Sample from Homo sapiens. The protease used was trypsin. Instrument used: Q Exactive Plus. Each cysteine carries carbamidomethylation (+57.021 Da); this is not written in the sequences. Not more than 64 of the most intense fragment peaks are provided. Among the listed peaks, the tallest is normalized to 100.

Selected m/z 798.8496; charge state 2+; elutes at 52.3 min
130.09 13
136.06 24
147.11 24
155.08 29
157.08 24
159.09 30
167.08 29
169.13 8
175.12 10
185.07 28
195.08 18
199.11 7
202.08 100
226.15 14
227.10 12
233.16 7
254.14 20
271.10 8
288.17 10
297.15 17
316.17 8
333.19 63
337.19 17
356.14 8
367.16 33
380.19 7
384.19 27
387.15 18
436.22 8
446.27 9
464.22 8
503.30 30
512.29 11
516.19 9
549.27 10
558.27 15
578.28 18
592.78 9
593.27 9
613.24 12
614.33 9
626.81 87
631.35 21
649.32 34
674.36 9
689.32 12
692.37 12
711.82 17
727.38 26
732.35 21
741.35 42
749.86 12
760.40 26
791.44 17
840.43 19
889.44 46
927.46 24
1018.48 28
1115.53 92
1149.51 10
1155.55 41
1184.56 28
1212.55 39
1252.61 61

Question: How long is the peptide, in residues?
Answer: 13 residues.

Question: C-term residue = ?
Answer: Lysine [K].

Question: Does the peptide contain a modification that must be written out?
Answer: Yes. To be listed: phosphorylation on S4.

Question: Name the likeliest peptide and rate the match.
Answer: SNLS(+79.97)PEEEQGLWK (near certain, 99%)

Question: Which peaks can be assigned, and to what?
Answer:
y1-NH3 130.09
y1 147.11
W immonium 159.09
internal PE-CO 199.11
b2 202.08
internal PE 227.10
b3-H2O 297.15
y2-NH3 316.17
y2 333.19
internal PEE 356.14
b4-H3PO4 384.19
internal EEQ 387.15
y7-H2O²⁺ 436.22
y3 446.27
y4 503.30
internal EEEQ 516.19
y9-H2O²⁺ 549.27
y9²⁺ 558.27
y10-H3PO4²⁺ 592.78
internal PEEEQ 613.24
y5-NH3 614.33
y5 631.35
y11-H3PO4²⁺ 649.32
parent-H3PO4²⁺ 749.86
y6 760.40
y7 889.44
y8 1018.48
y9 1115.53
y10-H3PO4 1184.56

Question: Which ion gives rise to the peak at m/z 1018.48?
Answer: Peak m/z 1018.48 -> y8: the last 8 residues (EEEQGLWK), charge 1+.

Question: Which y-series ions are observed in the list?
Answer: y1, y2, y3, y4, y5, y6, y7, y8 and y9.

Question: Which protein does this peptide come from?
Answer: Protein FAM76B (FAM76B, Q5HYJ3), residues 190 to 202.